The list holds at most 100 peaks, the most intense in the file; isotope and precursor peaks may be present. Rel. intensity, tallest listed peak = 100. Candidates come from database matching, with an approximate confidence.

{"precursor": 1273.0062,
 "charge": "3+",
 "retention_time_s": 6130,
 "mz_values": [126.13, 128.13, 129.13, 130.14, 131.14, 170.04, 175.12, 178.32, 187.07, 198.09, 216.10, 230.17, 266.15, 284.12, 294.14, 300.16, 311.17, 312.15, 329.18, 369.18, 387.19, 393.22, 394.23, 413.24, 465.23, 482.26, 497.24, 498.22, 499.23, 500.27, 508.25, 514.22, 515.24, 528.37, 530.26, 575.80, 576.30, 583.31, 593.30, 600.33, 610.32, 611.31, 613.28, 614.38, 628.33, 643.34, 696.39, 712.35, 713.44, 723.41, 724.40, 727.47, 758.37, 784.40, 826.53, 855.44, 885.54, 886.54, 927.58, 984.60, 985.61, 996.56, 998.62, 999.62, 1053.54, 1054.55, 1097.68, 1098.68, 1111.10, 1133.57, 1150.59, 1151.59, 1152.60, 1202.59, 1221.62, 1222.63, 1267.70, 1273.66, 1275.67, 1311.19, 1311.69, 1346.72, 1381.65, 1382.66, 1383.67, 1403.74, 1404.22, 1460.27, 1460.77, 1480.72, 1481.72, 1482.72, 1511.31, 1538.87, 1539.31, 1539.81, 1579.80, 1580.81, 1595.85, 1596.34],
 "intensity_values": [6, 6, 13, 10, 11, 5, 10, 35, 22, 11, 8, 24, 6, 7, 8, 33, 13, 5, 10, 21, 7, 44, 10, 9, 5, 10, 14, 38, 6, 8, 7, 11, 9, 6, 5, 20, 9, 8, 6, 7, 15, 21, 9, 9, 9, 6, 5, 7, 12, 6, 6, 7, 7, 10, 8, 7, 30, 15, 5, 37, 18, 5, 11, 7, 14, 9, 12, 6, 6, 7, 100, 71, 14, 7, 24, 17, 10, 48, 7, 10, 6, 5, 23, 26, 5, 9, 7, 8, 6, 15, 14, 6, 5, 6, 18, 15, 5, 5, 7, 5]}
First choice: QSLGELIGTLNAAK[TMT6plex]VPADTEVVC[Carbamidomethyl]APPTAYIDFAR
Estimated confidence: 0.90
Elemental formula: C167[13C]4H275N42[15N]O53S; Monoisotopic mass: 3815.9971 Da; Precursor error: -0.1 ppm; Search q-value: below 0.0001; Protein: Triosephosphate isomerase (TPI1, P60174); Position in protein: 20-53; Order not fixed by the main ion series: Q1-S2, G4-E5, I7-E20, P26-T27, F32-A33
Fragment ions: 1150.59 -> y10+, 1151.59 -> y10+ M+1, 393.22 -> y3+, 498.22 -> b5-NH3+, 300.16 -> internal LGE, 1382.66 -> y12+ M+1, 230.17 -> cleaved tag, 1221.62 -> y11+, 1381.65 -> y12+, 187.07 -> internal GE, 369.18 -> b4-NH3+, 611.31 -> y11++, 575.80 -> y10++, 1222.63 -> y11+ M+1, 610.32 -> b6-H2O+, 1480.72 -> y13+, 1053.54 -> y9+, 497.24 -> b5-H2O+, 1481.72 -> y13+ M+1, 1152.60 -> y10+ M+2, 129.13 -> reporter ion, 311.17 -> y5++, 131.14 -> reporter ion, 514.22 -> internal PADTE, 198.09 -> b2-H2O+, 329.18 -> b3+, 175.12 -> y1+, 130.14 -> reporter ion, 394.23 -> y3+ M+1, 784.40 -> y6+, 614.38 -> internal NAAK[TMT6plex], 413.24 -> internal LGEL, 613.28 -> internal PADTEV, 1054.55 -> y9+ M+1, 515.24 -> b5+, 576.30 -> y10++ M+1, 628.33 -> b6+, 216.10 -> b2+, 1133.57 -> y10-NH3+, 284.12 -> internal PAD, 855.44 -> y7+, 508.25 -> y4+, 387.19 -> internal SLGE, 600.33 -> a6+, 499.23 -> b5-NH3+ M+1, 126.13 -> reporter ion, 128.13 -> reporter ion, 643.34 -> internal PPTAYI, 1482.72 -> y13+ M+2, 1111.10 -> b20-NH3++, 723.41 -> b7-H2O+, 528.37 -> internal AK[TMT6plex]V, 266.15 -> internal APP, 312.15 -> b3-NH3+, 1383.67 -> y12+ M+2, 530.26 -> internal PPTAY, 1579.80 -> y14+, 1580.81 -> y14+ M+1

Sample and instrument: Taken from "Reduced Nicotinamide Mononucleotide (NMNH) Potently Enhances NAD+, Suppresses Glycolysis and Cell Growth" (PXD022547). Species sampled: Homo sapiens. Digest: trypsin. Spectra were recorded on Orbitrap Fusion Lumos using HCD fragmentation.